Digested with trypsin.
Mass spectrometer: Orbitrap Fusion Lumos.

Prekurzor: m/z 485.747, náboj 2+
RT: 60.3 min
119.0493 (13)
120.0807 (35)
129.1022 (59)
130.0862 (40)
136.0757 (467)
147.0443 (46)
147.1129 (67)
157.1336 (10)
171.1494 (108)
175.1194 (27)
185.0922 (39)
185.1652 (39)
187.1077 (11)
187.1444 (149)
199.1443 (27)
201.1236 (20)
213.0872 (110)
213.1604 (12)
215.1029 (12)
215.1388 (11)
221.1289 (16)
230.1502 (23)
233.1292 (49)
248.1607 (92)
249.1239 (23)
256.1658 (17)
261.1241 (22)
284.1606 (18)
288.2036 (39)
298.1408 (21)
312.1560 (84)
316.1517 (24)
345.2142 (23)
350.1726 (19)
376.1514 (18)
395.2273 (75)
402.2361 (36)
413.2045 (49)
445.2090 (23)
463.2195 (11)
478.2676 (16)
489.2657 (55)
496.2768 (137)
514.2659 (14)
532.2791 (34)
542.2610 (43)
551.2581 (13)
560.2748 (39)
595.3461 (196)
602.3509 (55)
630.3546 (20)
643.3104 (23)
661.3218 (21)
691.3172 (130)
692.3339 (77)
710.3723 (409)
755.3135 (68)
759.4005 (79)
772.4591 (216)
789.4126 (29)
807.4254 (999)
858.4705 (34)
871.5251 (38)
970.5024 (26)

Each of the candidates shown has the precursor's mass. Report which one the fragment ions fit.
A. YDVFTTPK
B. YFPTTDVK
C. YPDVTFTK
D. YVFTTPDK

C
Matched b and y ions per candidate: 3 for A, 2 for B, 9 for C and 2 for D.

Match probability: 99%
Annotation:
y7+	807.4254
immonium Y	136.0757
y6+	710.3723
y5+	595.3461
y4+	496.2768
int PD	213.0872
y2+	248.1607
int PDV	312.1560
y3+	395.2273
y1+	147.1129
y1-H2O+	129.1022
int PDVT	413.2045
a2+	233.1292
y1-NH3+	130.0862
int PD-CO	185.0922
int PDVTF	560.2748
immonium F	120.0807
y7-H2O+	789.4126
int DVT	316.1517
int TF	249.1239
y2-H2O+	230.1502
b2+	261.1241
int DVT-H2O	298.1408
int PDVTFT	661.3218
int VT	201.1236
int TFT	350.1726
b3+	376.1514
y4-H2O+	478.2676
int TF-CO	221.1289
int DV	215.1029
int DVTF	463.2195
int DV-CO	187.1077
Likely interfering peptide: VVGLLSGPTK (2+, m/z 485.80): b2+ 199.1443, b3+ 256.1658, y3+ 345.2142, y4+ 402.2361, y5+ 489.2657, y6+ 602.3509, y8+ 772.4591, y9+ 871.5251